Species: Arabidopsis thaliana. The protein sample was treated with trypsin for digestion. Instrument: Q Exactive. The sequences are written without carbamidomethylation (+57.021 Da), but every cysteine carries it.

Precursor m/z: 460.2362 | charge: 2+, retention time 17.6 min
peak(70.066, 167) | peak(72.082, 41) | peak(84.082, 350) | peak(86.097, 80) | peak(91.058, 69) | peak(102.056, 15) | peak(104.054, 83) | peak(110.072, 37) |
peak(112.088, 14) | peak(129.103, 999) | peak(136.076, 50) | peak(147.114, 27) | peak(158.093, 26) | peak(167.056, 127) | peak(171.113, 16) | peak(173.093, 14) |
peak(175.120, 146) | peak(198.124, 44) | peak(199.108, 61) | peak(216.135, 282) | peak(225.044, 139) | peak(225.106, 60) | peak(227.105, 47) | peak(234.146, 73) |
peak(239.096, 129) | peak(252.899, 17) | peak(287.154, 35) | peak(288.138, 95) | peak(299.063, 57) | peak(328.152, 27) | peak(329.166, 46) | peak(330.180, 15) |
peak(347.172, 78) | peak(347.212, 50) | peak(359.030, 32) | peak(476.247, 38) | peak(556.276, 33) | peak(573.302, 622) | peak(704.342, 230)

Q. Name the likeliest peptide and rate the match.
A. SKMPETAR (confident)

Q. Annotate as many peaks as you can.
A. 175.120 y1+, 476.247 y4+, 573.302 y5+, 287.154 y5++, 704.342 y6+, 216.135 b2+, 347.172 b3+, 158.093 y1-NH3+, 330.180 y3-NH3+, 556.276 y5-NH3+, 198.124 b2-H2O+, 199.108 b2-NH3+, 329.166 b3-H2O+, 173.093 internal-TA, 227.105 internal-PE, 328.152 internal-PET, 70.066 immonium P, 84.082 immonium K-NH3, 102.056 immonium E, 104.054 immonium M, 112.088 immonium R-NH3

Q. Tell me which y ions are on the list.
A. y1, y4, y5 and y6.

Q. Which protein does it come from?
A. Inorganic phosphate transporter 1-4 (PHT1-4, Q96303), residues 234 to 241; the same sequence is also encoded elsewhere (other genes: 3).